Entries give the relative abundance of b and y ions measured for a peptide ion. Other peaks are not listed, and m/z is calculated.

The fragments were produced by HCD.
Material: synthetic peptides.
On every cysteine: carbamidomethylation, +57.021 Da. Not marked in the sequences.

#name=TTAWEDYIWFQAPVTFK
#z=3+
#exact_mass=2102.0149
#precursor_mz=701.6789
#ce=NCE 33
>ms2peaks
m/z 147.1128 intensité 508 = y1
m/z 203.1026 intensité 136 = b2
m/z 294.1812 intensité 241 = y2
m/z 296.1787 intensité 152 = y5++
m/z 395.2289 intensité 323 = y3
m/z 591.3501 intensité 1000 = y5
m/z 662.3872 intensité 614 = y6
m/z 790.4457 intensité 261 = y7
m/z 867.3519 intensité 199 = b7
m/z 937.5142 intensité 492 = y8
m/z 1123.5935 intensité 295 = y9
//

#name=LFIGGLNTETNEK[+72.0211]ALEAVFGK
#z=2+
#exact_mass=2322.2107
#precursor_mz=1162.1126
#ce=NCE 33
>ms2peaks
m/z 147.1128 intensité 115 = y1
m/z 204.1343 intensité 415 = y2
m/z 261.1598 intensité 721 = b2
m/z 351.2027 intensité 1000 = y3
m/z 374.2438 intensité 57 = b3
m/z 431.2653 intensité 32 = b4
m/z 450.2711 intensité 324 = y4
m/z 488.2867 intensité 220 = b5
m/z 521.3082 intensité 383 = y5
m/z 601.3708 intensité 59 = b6
m/z 650.3508 intensité 321 = y6
m/z 715.4138 intensité 35 = b7
m/z 763.4349 intensité 260 = y7
m/z 816.4614 intensité 50 = b8
m/z 834.4720 intensité 337 = y8
m/z 1034.5880 intensité 177 = y9
m/z 1060.5492 intensité 27 = b19++
m/z 1163.6306 intensité 108 = y10
m/z 1277.6736 intensité 138 = y11
m/z 1289.6372 intensité 56 = b12
m/z 1378.7213 intensité 253 = y12
m/z 1489.7533 intensité 75 = b13
m/z 1507.7639 intensité 155 = y13
m/z 1608.8115 intensité 104 = y14
m/z 1722.8545 intensité 127 = y15
m/z 1949.9814 intensité 43 = y18
//

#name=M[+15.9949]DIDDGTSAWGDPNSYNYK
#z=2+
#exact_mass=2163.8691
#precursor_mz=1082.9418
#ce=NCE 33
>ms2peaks
m/z 147.1128 intensité 347 = y1
m/z 263.0696 intensité 533 = b2
m/z 376.1537 intensité 440 = b3
m/z 491.1806 intensité 347 = b4
m/z 885.4101 intensité 1000 = y7
//

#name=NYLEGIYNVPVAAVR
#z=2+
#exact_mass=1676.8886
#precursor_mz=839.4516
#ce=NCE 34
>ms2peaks
m/z 175.1190 intensité 223 = y1
m/z 274.1874 intensité 44 = y2
m/z 278.1135 intensité 484 = b2
m/z 345.2245 intensité 52 = y3
m/z 391.1976 intensité 416 = b3
m/z 416.2616 intensité 60 = y4
m/z 515.3300 intensité 11 = y5
m/z 520.2402 intensité 38 = b4
m/z 577.2617 intensité 69 = b5
m/z 612.3828 intensité 689 = y6
m/z 690.3457 intensité 35 = b6
m/z 711.4512 intensité 159 = y7
m/z 825.4941 intensité 336 = y8
m/z 853.4091 intensité 8 = b7
m/z 988.5574 intensité 1000 = y9
m/z 1066.5204 intensité 11 = b9
m/z 1101.6415 intensité 157 = y10
m/z 1158.6630 intensité 709 = y11
m/z 1287.7056 intensité 545 = y12
m/z 1400.7897 intensité 167 = y13
//

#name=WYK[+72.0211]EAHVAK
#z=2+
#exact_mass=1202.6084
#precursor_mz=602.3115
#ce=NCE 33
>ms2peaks
m/z 147.1128 intensité 401 = y1
m/z 218.1499 intensité 400 = y2
m/z 317.2183 intensité 120 = y3
m/z 350.1499 intensité 99 = b2
m/z 427.7402 intensité 63 = y7++
m/z 444.2060 intensité 119 = b6++
m/z 454.2773 intensité 200 = y4
m/z 509.2718 intensité 159 = y8++
m/z 525.3143 intensité 259 = y5
m/z 550.2660 intensité 125 = b3
m/z 654.3569 intensité 343 = y6
m/z 854.4730 intensité 1000 = y7
m/z 887.4046 intensité 113 = b6
m/z 1017.5364 intensité 552 = y8
//

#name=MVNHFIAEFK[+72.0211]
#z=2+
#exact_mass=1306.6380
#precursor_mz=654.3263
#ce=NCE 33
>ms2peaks
m/z 110.0706 intensité 671 = imm H
m/z 231.1162 intensité 512 = b2
m/z 345.1591 intensité 235 = b3
m/z 482.2180 intensité 245 = b4
m/z 482.2504 intensité 406 = y7++
m/z 495.2449 intensité 247 = y3
m/z 539.2719 intensité 596 = y8++
m/z 566.2820 intensité 533 = y4
m/z 588.8060 intensité 159 = y9++
m/z 629.2864 intensité 598 = b5
m/z 679.3661 intensité 420 = y5
m/z 742.3705 intensité 313 = b6
m/z 813.4076 intensité 735 = b7
m/z 826.4345 intensité 1000 = y6
m/z 942.4502 intensité 73 = b8
m/z 963.4935 intensité 521 = y7
m/z 1077.5364 intensité 587 = y8
//

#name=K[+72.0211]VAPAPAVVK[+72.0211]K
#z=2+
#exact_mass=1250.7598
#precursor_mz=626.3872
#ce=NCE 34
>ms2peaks
m/z 147.1128 intensité 122 = y1
m/z 300.1918 intensité 674 = b2
m/z 347.2289 intensité 304 = y2
m/z 357.2314 intensité 166 = y6++
m/z 371.2289 intensité 576 = b3
m/z 392.7500 intensité 23 = y7++
m/z 441.2764 intensité 62 = y8++
m/z 446.2973 intensité 223 = y3
m/z 468.2816 intensité 47 = b4
m/z 476.7949 intensité 61 = y9++
m/z 539.3188 intensité 19 = b5
m/z 545.3657 intensité 127 = y4
m/z 616.4028 intensité 50 = y5
m/z 707.4086 intensité 21 = b7
m/z 713.4556 intensité 748 = y6
m/z 784.4927 intensité 188 = y7
m/z 806.4771 intensité 92 = b8
m/z 881.5455 intensité 1000 = y8
m/z 905.5455 intensité 31 = b9
m/z 952.5826 intensité 939 = y9
m/z 1051.6510 intensité 68 = y10
//

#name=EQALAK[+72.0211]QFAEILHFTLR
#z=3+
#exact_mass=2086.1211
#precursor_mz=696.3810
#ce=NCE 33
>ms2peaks
m/z 175.1190 intensité 1000 = y1
m/z 258.1085 intensité 310 = b2
m/z 329.1456 intensité 313 = b3
m/z 337.1927 intensité 197 = y5++
m/z 389.2507 intensité 186 = y3
m/z 536.3191 intensité 321 = y4
m/z 623.8508 intensité 261 = y10++
m/z 673.3780 intensité 693 = y5
m/z 786.4621 intensité 763 = y6
m/z 787.9381 intensité 225 = y12++
m/z 823.4567 intensité 278 = y13++
m/z 899.5461 intensité 401 = y7
m/z 1028.5887 intensité 550 = y8
m/z 1099.6259 intensité 511 = y9
m/z 1246.6942 intensité 859 = y10
m/z 1374.7528 intensité 389 = y11
//

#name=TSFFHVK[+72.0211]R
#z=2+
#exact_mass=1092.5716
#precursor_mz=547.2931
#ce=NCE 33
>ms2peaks
m/z 175.1190 intensité 353 = y1
m/z 189.0870 intensité 181 = b2
m/z 306.1848 intensité 580 = y4++
m/z 336.1554 intensité 98 = b3
m/z 375.2350 intensité 256 = y2
m/z 379.7190 intensité 360 = y5++
m/z 453.2532 intensité 314 = y6++
m/z 474.3035 intensité 521 = y3
m/z 483.2238 intensité 15 = b4
m/z 496.7693 intensité 239 = y7++
m/z 611.3624 intensité 1000 = y4
m/z 620.2827 intensité 55 = b5
m/z 719.3511 intensité 38 = b6
m/z 758.4308 intensité 776 = y5
m/z 905.4992 intensité 379 = y6
m/z 992.5312 intensité 91 = y7
//

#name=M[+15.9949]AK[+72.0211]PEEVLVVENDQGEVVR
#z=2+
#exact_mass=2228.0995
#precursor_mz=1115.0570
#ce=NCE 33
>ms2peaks
m/z 175.1190 intensité 133 = y1
m/z 274.1874 intensité 46 = y2
m/z 419.1959 intensité 1000 = b3
m/z 559.3198 intensité 56 = y5
m/z 687.3784 intensité 279 = y6
m/z 916.4483 intensité 88 = y8
m/z 1045.4908 intensité 298 = y9
m/z 1144.5593 intensité 403 = y10
m/z 1243.6277 intensité 253 = y11
m/z 1356.7118 intensité 404 = y12
m/z 1455.7802 intensité 128 = y13
m/z 1584.8228 intensité 87 = y14
m/z 1810.9181 intensité 667 = y16
//

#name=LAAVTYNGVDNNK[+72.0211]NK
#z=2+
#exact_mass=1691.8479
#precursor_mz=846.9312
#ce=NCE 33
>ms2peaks
m/z 147.1128 intensité 74 = y1
m/z 185.1284 intensité 872 = b2
m/z 256.1656 intensité 1000 = b3
m/z 261.1557 intensité 174 = y2
m/z 355.2340 intensité 89 = b4
m/z 456.2816 intensité 68 = b5
m/z 461.2718 intensité 161 = y3
m/z 575.3148 intensité 138 = y4
m/z 689.3577 intensité 255 = y5
m/z 804.3846 intensité 352 = y6
m/z 903.4531 intensité 92 = y7
m/z 960.4745 intensité 398 = y8
m/z 1074.5175 intensité 418 = y9
m/z 1237.5808 intensité 326 = y10
m/z 1338.6284 intensité 448 = y11
m/z 1437.6969 intensité 52 = y12
m/z 1508.7340 intensité 35 = y13
//

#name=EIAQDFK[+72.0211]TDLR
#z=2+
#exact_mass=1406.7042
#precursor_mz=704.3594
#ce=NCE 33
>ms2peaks
m/z 175.1190 intensité 703 = y1
m/z 243.1339 intensité 331 = b2
m/z 288.2030 intensité 803 = y2
m/z 504.2776 intensité 259 = y4
m/z 851.4622 intensité 545 = y6
m/z 966.4891 intensité 1000 = y7
m/z 1094.5476 intensité 389 = y8
m/z 1165.5848 intensité 744 = y9
//

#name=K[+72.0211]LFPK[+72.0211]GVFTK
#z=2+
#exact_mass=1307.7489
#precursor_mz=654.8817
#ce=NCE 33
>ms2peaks
m/z 147.1128 intensité 93 = y1
m/z 248.1605 intensité 71 = y2
m/z 314.2074 intensité 469 = b2
m/z 376.2211 intensité 13 = y6++
m/z 395.2289 intensité 135 = y3
m/z 424.7475 intensité 205 = y7++
m/z 461.2758 intensité 373 = b3
m/z 494.2973 intensité 30 = y4
m/z 498.2816 intensité 129 = y8++
m/z 551.3188 intensité 202 = y5
m/z 751.4349 intensité 120 = y6
m/z 848.4876 intensité 1000 = y7
m/z 995.5560 intensité 732 = y8
m/z 1108.6401 intensité 102 = y9
//

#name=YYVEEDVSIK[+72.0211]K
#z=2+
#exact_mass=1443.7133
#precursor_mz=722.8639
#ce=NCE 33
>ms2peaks
m/z 147.1128 intensité 256 = y1
m/z 327.1339 intensité 981 = b2
m/z 347.2289 intensité 1000 = y2
m/z 426.2024 intensité 122 = b3
m/z 460.3130 intensité 229 = y3
m/z 547.3450 intensité 447 = y4
m/z 646.4134 intensité 291 = y5
m/z 761.4404 intensité 216 = y6
m/z 890.4829 intensité 405 = y7
m/z 1019.5255 intensité 685 = y8
m/z 1118.5940 intensité 753 = y9
m/z 1281.6572 intensité 127 = y10
//